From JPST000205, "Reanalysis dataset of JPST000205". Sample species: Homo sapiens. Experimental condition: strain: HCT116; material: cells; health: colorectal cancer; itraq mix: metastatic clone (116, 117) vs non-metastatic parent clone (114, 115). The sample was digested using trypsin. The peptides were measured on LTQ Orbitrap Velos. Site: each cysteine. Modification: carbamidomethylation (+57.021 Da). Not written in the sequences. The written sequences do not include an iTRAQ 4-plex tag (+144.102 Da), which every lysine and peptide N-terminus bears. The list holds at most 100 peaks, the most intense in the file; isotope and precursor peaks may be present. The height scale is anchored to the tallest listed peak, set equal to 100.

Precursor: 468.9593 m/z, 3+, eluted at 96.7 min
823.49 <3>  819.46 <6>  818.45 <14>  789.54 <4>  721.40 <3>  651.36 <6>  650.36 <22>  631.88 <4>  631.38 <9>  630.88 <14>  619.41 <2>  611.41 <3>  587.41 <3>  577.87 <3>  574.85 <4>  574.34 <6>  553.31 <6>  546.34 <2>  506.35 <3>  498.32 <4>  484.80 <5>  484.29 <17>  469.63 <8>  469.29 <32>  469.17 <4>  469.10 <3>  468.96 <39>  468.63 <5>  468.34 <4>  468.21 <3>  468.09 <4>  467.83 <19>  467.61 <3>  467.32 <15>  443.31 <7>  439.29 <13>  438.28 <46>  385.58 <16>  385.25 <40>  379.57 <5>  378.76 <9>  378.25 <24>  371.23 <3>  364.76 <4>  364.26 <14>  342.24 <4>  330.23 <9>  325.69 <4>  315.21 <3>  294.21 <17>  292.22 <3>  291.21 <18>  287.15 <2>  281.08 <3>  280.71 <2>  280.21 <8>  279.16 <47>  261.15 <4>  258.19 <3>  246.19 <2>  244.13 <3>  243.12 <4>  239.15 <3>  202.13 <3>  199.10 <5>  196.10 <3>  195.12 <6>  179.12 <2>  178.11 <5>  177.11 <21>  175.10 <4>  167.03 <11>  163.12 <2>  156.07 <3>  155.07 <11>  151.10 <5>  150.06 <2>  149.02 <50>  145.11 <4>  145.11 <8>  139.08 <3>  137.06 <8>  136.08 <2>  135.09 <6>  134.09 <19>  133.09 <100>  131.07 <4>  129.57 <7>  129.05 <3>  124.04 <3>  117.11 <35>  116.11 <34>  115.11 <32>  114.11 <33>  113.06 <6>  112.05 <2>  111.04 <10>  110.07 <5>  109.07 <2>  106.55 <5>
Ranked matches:
  IGKPAPDFK, 99%
PTMs: only the fixed ones; Calculated monoisotopic mass: 1403.8502 Da; Matched intensity: 42%; Bond coverage: 8 of 8; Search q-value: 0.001; Neutral mass: 1403.856 Da; Order not shown by the fragments: none
Explained peaks:
114.11  tag reporter
115.11  tag reporter
116.11  tag reporter
117.11  tag reporter
258.19  b1
291.21  y1
292.22  y1 M+1
294.21  b3++
315.21  b2
325.69  y4++
378.25  b5++
378.76  b5++ M+1
438.28  y2
439.29  y2 M+1
468.96  precursor+++
469.29  precursor+++ M+1
469.63  precursor+++ M+2
484.29  b7++
484.80  b7++ M+1
498.32  int GKPA
553.31  y3
574.34  y8++
574.85  y8++ M+1
587.41  b3
650.36  y4
651.36  y4 M+1
721.40  y5
818.45  y6
819.46  y6 M+1